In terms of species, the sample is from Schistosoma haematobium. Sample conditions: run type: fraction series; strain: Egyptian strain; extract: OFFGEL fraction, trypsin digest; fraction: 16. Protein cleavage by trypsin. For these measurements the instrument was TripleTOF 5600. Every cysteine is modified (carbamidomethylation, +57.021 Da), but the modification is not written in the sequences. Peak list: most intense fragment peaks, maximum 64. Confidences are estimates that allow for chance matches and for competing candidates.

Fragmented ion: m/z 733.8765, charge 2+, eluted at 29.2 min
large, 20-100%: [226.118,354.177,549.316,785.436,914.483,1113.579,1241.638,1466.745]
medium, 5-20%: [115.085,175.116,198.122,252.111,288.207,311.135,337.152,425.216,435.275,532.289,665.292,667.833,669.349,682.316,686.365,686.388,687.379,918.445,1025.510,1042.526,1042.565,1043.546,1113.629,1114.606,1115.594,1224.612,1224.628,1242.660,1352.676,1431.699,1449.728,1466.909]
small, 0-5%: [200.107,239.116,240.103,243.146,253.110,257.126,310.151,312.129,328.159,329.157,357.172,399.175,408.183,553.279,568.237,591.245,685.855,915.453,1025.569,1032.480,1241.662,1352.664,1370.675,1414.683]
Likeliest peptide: PQQAQEVHNFLR (0.99)
Formula: C64H99N21O19; Monoisotopic mass: 1465.7426 Da; Precursor error: -2.8 ppm; Intensity explained: 69%; Species: Schistosoma haematobium; Observed mass: 1465.738 Da; Termini: one end was not made by the enzyme
Annotation:
175.12 y1
198.12 a2
226.12 b2
252.11 internal HN
257.13 internal QQ
288.21 y2
328.16 internal QQA
337.15 b3-NH3
354.18 b3
399.18 internal HNF
408.18 b4-NH3
425.22 b4
435.28 y3
532.29 y4-NH3
549.32 y4
553.28 b5
665.29 b6-NH3
669.35 y5-NH3
682.32 b6
686.37 y5
785.44 y6
914.48 y7
918.45 b8
1025.51 y8-NH3
1032.48 b9
1042.53 y8
1113.58 y9
1224.61 y10-NH3
1241.64 y10
1352.68 y11-NH3
1466.75 precursor